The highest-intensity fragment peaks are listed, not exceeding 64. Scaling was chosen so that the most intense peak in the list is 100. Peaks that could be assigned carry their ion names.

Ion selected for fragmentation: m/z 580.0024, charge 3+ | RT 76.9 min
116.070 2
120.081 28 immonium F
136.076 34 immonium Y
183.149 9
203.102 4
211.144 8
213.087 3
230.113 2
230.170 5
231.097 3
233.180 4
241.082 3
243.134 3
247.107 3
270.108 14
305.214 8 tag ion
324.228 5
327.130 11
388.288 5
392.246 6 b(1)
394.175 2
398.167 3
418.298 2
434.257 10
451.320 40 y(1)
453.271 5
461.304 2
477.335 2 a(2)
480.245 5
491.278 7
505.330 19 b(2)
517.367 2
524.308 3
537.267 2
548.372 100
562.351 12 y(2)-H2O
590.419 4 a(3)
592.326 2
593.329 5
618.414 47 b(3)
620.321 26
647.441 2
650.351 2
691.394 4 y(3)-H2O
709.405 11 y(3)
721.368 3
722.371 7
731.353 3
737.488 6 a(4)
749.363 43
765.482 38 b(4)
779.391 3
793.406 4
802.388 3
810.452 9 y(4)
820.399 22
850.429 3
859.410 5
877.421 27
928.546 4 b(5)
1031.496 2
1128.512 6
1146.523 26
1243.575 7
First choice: (tmtpro)-SLLFYTEEK(tmtpro) 0.99
Formula: C69[13C]14H130N12[15N]4O23; Mass error: +0.5 ppm; Share of listed intensity explained: 39%; From protein: Tectonin beta-propeller repeat containing 2 (Tecpr2, A0ABK0LI88); Measured neutral mass: 1736.985 Da; Order not fixed by the main ion series: none

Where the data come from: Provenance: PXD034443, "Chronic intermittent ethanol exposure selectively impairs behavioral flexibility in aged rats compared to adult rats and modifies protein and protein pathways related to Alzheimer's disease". The origin of the sample is Rattus norvegicus. Cleaved with trypsin. These spectra were measured on Q Exactive HF.